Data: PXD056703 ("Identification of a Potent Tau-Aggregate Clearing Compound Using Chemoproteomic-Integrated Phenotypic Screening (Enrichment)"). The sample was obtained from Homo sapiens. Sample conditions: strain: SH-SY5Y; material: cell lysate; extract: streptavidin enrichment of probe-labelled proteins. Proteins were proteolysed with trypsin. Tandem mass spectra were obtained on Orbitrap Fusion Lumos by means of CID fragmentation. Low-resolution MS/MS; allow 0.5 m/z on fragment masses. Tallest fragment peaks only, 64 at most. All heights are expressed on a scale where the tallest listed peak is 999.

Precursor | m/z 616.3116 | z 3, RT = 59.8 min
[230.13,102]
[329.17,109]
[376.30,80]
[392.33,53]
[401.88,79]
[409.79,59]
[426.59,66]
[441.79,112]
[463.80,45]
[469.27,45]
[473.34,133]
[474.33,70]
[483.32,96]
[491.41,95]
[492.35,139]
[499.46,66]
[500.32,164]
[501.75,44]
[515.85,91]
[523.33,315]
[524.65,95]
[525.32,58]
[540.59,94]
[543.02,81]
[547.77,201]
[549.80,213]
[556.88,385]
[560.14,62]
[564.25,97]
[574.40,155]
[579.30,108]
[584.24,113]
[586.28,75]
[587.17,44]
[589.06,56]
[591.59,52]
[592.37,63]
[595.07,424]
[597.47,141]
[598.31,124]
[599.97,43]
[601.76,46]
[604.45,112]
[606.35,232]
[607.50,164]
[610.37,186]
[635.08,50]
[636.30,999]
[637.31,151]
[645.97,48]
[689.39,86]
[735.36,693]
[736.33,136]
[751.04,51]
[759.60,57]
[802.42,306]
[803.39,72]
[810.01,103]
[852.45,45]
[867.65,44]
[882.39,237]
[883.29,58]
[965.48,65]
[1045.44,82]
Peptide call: IDK[TMT6plex]TDYM[Oxidation]VGSYGPR
Confidence: near certain, 99%
Alternative assignments: none
Mods: a TMT 6/10/11-plex tag on K3 and oxidation on M7
Calculated monoisotopic mass: 1845.9134 Da
Precursor mass error: -0.2 ppm
Bonds covered: 10 of 13
Residues the ladder does not order: T4-D5, G12-R14
Explained peaks:
[230.13,102] (n/a)
[329.17,109] (y3)
[376.30,80] (n/a)
[392.33,53] (n/a)
[401.88,79] (b5^2+)
[409.79,59] (n/a)
[426.59,66] (n/a)
[441.79,112] (y8^2+)
[463.80,45] (n/a)
[469.27,45] (n/a)
[473.34,133] (n/a)
[474.33,70] (n/a)
[483.32,96] (b6^2+)
[491.41,95] (n/a)
[492.35,139] (y4)
[499.46,66] (n/a)
[500.32,164] (n/a)
[501.75,44] (n/a)
[515.85,91] (n/a)
[523.33,315] (y9^2+)
[524.65,95] (n/a)
[525.32,58] (n/a)
[540.59,94] (y12^3+)
[543.02,81] (n/a)
[547.77,201] (b7-H2O^2+)
[549.80,213] (n/a)
[556.88,385] (b7^2+)
[560.14,62] (n/a)
[564.25,97] (n/a)
[574.40,155] (n/a)
[579.30,108] (y5)
[584.24,113] (n/a)
[586.28,75] (b3)
[587.17,44] (n/a)
[589.06,56] (n/a)
[591.59,52] (n/a)
[592.37,63] (n/a)
[595.07,424] (n/a)
[597.47,141] (b8-H2O^2+)
[598.31,124] (n/a)
[599.97,43] (n/a)
[601.76,46] (n/a)
[604.45,112] (n/a)
[606.35,232] (b8^2+)
[607.50,164] (n/a)
[610.37,186] (precursor-H2O^3+)
[635.08,50] (n/a)
[636.30,999] (y6)
[637.31,151] (y6 iso1)
[645.97,48] (n/a)
[689.39,86] (n/a)
[735.36,693] (y7)
[736.33,136] (y7 iso1)
[751.04,51] (n/a)
[759.60,57] (n/a)
[802.42,306] (b5)
[803.39,72] (b5 iso1)
[810.01,103] (y12^2+)
[852.45,45] (n/a)
[867.65,44] (y13^2+)
[882.39,237] (y8)
[883.29,58] (y8 iso1)
[965.48,65] (b6)
[1045.44,82] (y9)